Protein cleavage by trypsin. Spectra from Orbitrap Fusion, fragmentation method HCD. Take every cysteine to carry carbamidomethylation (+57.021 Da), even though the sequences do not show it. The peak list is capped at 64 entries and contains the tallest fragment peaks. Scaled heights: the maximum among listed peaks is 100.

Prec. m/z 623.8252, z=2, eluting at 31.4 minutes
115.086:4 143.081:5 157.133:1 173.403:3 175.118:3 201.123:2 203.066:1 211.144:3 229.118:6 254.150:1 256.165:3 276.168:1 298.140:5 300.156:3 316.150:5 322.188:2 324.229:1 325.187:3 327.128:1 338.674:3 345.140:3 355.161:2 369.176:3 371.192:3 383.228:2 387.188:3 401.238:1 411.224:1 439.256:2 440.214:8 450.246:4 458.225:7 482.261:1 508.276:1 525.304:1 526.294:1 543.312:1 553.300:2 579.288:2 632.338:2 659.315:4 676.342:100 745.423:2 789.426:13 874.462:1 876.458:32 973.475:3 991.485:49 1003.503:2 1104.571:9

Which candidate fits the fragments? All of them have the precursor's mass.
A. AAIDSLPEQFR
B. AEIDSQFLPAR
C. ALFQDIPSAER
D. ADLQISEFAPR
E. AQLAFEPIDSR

A
Number of matched b and y ions: 14 for A, 1 for B, 2 for C, 2 for D and 1 for E.

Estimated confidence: 99%
Peaks accounted for:
115.086 a2
143.081 b2
175.118 y1
201.123 internal-SL
203.066 internal-DS
211.144 internal-LP
229.118 internal-ID
256.165 b3
298.140 internal-IDS-H2O
300.156 internal-AID
316.150 internal-IDS
322.188 y2
338.674 y5++
355.161 internal-PEQ
371.192 b4
387.188 internal-AIDS
440.214 b5-H2O
450.246 y3
458.225 b5
553.300 b6-H2O
579.288 y4
659.315 y5-NH3
676.342 y5
789.426 y6
876.458 y7
973.475 y8-H2O
991.485 y8
1104.571 y9